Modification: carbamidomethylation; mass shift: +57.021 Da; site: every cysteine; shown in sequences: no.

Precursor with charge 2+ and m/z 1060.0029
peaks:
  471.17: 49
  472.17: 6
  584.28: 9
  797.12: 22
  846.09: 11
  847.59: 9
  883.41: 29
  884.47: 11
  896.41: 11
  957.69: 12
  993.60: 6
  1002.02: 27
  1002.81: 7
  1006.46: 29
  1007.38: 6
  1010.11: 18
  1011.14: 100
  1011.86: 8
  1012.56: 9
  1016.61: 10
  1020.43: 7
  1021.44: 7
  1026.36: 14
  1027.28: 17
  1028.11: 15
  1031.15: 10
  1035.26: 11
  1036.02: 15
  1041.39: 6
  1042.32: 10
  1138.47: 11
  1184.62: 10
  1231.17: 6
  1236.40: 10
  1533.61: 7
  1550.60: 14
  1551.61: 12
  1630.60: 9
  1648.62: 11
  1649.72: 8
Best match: VLDTPLS[+79.9663]EGDEPTTLPAQR
ID confidence: probable
Lower-ranked matches: VLDT[+79.9663]PLSEGDEPTTLPAQR (unlikely)
Localization is not certain.
Elemental formula: C87H144N23O36P
Calculated monoisotopic mass: 2117.9882 Da
Precursor mass error: +1.4 ppm
Explained intensity: 59%
Backbone bonds with an ion: 7 of 18
Organism: Mus musculus
Measured neutral mass: 2117.991 Da
Stretches of unproven order: V1-D3, P5-E8, G9-D10, P12-T14, P16-R19
Identified fragments, taking the likeliest candidate: {"471.17": "y4", "472.17": "y4+i", "584.28": "y5", "797.12": "y15-H3PO4²⁺ or y14²⁺", "846.09": "y15²⁺", "847.59": "y16-H3PO4²⁺", "883.41": "y8", "884.47": "y8+i", "896.41": "y16²⁺", "1011.14": "precursor-H3PO4²⁺", "1012.56": "y9", "1138.47": "b11-H3PO4", "1184.62": "y11", "1236.40": "b11", "1550.60": "b15-H3PO4", "1551.61": "b15-H3PO4+i", "1630.60": "b15-H2O", "1648.62": "b15", "1649.72": "b15+i"}

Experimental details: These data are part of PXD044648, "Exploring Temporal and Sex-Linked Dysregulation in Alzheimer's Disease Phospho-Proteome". Organism: Mus musculus. Experimental condition: material: hippocampus; time: 9 months of age; extract: TiO2-enriched phosphopeptides. enzyme=trypsin. Fragmentation was carried out by CID, with LTQ Orbitrap Elite as the instrument. Fragments were measured at unit resolution, so match them within 0.5 m/z.